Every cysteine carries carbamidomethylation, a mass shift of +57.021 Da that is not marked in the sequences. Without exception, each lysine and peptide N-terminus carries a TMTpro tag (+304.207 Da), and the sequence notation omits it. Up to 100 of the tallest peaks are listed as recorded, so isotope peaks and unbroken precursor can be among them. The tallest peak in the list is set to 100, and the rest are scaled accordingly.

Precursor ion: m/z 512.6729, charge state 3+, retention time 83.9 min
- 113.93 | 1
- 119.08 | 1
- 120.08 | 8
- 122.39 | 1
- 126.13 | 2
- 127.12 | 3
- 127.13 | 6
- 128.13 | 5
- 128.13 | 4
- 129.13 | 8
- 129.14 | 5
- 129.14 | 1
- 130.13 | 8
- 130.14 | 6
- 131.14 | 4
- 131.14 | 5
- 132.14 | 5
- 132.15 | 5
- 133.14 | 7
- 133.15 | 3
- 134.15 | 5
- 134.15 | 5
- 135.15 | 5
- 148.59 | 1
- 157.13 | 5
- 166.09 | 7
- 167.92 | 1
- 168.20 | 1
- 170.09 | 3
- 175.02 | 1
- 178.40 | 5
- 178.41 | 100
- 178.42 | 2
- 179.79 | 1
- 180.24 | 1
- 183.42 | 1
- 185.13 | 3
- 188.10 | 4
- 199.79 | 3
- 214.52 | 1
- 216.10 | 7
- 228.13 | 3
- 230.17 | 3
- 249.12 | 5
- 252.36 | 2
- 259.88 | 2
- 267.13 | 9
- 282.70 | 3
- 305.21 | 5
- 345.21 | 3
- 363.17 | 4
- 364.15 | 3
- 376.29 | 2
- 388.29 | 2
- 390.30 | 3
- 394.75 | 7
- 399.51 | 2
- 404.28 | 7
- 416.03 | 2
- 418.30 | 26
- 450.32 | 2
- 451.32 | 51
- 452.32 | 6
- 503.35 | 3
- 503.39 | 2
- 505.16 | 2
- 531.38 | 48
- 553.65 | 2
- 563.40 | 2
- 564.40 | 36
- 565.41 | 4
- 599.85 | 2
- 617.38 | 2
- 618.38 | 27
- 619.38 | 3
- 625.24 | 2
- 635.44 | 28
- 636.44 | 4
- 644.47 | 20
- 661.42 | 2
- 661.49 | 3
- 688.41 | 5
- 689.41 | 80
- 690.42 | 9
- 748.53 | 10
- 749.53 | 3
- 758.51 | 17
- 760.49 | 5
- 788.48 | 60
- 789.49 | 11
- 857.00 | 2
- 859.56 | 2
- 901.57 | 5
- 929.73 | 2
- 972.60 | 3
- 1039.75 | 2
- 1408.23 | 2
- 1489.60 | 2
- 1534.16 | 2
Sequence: VVDAVLAIK
Posterior probability: 0.99
Also possible: nothing close
Molecular formula: C59[13C]14H128N12[15N]4O18 | Theoretical neutral mass: 1534.9944 Da | Precursor mass error: +1.6 ppm | Share of listed intensity explained: 57% | Neutral mass: 1534.997 Da | Peptide ends: one end was not made by the enzyme | Order not shown by the fragments: none
Fragment matches: 126.13 reporter ion, 127.12 reporter ion, 127.13 reporter ion, 128.13 reporter ion, 128.13 reporter ion, 129.13 reporter ion, 129.14 reporter ion, 129.14 reporter ion, 130.13 reporter ion, 130.14 reporter ion, 131.14 reporter ion, 131.14 reporter ion, 132.14 reporter ion, 132.15 reporter ion, 133.14 reporter ion, 133.15 reporter ion, 134.15 reporter ion, 134.15 reporter ion, 135.15 reporter ion, 157.13 int LA-CO, 185.13 int LA, 282.70 y2 2+, 305.21 tag ion, 376.29 a1, 404.28 b1, 451.32 y1, 452.32 y1 isotope, 503.35 b2, 564.40 y2, 565.41 y2 isotope, 618.38 b3, 619.38 b3 isotope, 635.44 y3, 636.44 y3 isotope, 661.42 a4, 689.41 b4, 690.42 b4 isotope, 748.53 y4, 749.53 y4 isotope, 760.49 a5, 788.48 b5, 789.49 b5 isotope, 901.57 b6, 972.60 b7

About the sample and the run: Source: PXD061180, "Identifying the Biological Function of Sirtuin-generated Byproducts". Sample source (organism): Homo sapiens. Recorded for this sample: strain: HCT116; material: cell lysate; extract: soluble fraction after 48-58 °C heat gradient; multiplexed treatments: water control, O-acetyl-ADP-ribose, ADP-ribose, nicotinamide, NAD, AMP (1 mM each). Proteolytic enzyme: trypsin. Note that the data were acquired on Orbitrap Fusion Lumos with HCD fragmentation.